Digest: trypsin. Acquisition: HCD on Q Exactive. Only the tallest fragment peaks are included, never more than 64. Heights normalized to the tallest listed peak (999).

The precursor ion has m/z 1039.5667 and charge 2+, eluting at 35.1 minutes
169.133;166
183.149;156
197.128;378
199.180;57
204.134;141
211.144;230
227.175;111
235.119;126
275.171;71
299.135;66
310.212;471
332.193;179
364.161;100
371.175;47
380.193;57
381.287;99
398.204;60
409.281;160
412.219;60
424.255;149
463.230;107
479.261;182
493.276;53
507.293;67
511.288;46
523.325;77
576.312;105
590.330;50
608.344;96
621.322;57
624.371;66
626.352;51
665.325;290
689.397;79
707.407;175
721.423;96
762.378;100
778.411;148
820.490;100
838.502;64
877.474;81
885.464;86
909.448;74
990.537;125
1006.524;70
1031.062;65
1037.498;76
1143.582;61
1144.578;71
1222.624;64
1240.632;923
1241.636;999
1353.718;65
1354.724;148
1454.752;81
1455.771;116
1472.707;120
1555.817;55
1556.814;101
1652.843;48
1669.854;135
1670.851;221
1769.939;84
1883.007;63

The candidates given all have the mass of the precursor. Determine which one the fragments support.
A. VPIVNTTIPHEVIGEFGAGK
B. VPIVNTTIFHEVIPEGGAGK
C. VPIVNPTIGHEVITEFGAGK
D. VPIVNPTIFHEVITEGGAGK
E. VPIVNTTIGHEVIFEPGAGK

Choice A, VPIVNTTIPHEVIGEFGAGK.

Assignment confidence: 99%
What each peak is:
y2 +GK	204.134
y3 +A	275.171
y4 +G	332.193
y5 +F	479.261
y7 +GE	665.325
y8 +I	778.411
y9 +V	877.474
y10 +E	1006.524
y11 +H	1143.582
y12 +P	1240.632
y13 +I	1353.718
y14 +T	1454.752
y15 +T	1555.817
y16 +N	1669.854
b2 +VP	197.128
b3 +I	310.212
b4 +V	409.281
b5 +N	523.325
b6 +T	624.371
b8 +TI	838.502
b13^2	707.407
y12-H2O	1222.624
b8-H2O	820.490
a2	169.133
a4	381.287
parent-NH3^2	1031.062
int PI-CO	183.149
int PI	211.144
int PH	235.119
int PHE	364.161
int PIVN	424.255
int PHEV	463.230
int PHEVI	576.312
int PIVNTT	626.352
y11 M+1	1144.578
y12 M+1	1241.636
y15 M+1	1556.814
y16 M+1	1670.851